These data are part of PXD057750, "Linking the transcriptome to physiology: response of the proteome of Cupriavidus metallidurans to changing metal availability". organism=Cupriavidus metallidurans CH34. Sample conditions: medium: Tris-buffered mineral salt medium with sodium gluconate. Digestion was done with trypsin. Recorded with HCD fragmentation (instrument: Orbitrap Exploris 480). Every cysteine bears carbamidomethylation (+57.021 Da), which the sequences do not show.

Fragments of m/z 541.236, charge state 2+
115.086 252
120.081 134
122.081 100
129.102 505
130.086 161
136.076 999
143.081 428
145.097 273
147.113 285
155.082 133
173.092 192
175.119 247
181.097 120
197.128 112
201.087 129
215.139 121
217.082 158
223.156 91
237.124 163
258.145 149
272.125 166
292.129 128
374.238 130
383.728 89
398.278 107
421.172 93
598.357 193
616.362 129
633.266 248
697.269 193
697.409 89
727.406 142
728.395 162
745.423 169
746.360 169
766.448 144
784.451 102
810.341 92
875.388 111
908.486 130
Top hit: AAEIEDM[+15.9949]MR, probability 55%; else AAEIEDMM[+15.9949]R, probability 45%
These differ only in where the modification sits.
Marked peaks, assuming the first:
ion	m/z
b2+	143.081
a2+	115.086
y5-CH4SO+	633.266
y1+	175.119
y5+	697.269
b3+	272.125
y7-CH4SO+	875.388
y6+	810.341